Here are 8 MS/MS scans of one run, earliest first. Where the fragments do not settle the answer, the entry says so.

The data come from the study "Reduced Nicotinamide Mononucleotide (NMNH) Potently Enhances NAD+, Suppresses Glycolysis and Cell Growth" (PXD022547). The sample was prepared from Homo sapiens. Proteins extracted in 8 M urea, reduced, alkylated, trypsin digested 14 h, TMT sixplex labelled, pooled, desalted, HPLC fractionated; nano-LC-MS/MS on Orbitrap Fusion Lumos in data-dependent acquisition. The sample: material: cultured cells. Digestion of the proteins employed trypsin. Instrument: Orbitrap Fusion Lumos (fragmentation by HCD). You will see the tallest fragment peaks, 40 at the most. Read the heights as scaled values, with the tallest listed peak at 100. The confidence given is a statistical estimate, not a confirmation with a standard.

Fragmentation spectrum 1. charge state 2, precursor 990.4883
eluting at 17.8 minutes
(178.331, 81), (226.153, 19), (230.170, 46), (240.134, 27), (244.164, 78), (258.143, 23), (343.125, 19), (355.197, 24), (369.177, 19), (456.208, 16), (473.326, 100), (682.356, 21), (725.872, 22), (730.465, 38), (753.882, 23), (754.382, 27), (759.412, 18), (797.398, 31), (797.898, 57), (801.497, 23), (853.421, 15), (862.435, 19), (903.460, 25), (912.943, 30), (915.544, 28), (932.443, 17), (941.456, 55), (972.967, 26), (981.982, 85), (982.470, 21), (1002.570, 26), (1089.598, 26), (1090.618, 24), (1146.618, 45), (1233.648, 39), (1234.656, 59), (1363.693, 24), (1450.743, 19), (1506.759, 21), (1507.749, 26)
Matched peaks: -
Peptide call: no reliable match

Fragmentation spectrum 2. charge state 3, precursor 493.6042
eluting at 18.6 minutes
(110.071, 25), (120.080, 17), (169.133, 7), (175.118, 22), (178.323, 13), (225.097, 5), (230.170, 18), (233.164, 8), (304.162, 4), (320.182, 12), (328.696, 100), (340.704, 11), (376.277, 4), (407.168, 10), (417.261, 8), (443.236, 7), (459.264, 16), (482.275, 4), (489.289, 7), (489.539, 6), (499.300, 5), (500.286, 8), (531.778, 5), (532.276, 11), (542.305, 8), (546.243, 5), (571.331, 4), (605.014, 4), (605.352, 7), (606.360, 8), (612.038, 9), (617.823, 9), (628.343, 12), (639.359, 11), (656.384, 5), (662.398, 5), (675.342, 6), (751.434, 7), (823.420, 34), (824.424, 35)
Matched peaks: -
Peptide call: unidentified

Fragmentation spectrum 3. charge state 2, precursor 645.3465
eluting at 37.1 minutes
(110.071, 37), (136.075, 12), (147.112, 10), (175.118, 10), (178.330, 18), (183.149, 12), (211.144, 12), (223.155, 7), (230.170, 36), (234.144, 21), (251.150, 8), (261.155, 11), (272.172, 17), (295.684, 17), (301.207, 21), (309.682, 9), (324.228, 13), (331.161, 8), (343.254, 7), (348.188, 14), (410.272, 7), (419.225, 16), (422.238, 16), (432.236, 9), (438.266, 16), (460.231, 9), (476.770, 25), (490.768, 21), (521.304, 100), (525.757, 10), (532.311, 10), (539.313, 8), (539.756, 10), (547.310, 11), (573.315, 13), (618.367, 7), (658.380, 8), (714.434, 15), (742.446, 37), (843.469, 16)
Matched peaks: -
Peptide call: none found

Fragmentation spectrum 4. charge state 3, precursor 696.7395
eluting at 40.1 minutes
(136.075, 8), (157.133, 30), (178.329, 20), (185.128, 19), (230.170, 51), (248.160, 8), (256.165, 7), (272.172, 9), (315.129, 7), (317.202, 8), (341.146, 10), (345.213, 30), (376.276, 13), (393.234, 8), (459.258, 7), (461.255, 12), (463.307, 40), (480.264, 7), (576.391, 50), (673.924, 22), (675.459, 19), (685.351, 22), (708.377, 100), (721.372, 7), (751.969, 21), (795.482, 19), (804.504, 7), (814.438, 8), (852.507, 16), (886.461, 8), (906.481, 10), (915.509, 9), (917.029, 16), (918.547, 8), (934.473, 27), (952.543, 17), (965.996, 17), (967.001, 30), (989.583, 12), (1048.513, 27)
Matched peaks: -
Peptide call: unidentified

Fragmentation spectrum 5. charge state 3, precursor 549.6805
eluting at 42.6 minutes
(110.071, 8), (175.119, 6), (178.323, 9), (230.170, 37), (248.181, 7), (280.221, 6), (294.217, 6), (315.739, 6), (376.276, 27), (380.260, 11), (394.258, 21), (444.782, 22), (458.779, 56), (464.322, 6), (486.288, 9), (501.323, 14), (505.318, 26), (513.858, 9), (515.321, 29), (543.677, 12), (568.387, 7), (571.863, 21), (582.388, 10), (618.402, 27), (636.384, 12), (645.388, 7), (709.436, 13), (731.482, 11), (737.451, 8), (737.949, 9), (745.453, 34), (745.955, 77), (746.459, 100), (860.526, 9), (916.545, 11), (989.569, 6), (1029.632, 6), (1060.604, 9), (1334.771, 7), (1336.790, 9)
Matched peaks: -
Peptide call: no confident match

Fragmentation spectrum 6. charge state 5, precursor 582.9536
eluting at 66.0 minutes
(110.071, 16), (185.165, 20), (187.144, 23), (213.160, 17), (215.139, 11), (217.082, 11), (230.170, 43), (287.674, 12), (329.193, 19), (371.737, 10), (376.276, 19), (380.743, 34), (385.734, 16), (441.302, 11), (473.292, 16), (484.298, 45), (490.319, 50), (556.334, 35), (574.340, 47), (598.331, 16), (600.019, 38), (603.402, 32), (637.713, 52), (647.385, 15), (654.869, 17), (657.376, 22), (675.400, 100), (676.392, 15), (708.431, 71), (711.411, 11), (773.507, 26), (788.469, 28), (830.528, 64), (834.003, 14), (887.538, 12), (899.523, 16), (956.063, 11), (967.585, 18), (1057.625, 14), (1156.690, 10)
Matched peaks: -
Peptide call: no peptide assigned

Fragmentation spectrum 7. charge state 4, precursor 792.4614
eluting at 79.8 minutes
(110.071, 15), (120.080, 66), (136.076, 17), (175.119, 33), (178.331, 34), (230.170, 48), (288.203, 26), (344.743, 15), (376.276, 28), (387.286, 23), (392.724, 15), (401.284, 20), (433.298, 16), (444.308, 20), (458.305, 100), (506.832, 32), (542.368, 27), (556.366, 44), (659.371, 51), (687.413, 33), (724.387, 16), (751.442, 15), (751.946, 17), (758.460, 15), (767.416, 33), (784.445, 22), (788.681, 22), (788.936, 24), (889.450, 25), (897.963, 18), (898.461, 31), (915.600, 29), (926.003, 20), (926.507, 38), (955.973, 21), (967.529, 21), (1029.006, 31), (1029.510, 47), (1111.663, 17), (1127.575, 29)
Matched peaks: -
Peptide call: no peptide assigned

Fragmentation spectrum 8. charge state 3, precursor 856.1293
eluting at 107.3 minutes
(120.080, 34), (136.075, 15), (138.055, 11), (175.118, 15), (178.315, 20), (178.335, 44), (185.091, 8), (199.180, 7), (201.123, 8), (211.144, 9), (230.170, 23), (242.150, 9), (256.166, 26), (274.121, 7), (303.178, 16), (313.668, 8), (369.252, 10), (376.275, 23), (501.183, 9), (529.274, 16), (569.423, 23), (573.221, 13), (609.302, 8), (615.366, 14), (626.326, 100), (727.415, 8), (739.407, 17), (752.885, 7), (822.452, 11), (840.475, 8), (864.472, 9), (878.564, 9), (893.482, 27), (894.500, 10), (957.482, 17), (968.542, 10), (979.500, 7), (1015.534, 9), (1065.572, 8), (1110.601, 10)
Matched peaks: -
Peptide call: no reliable match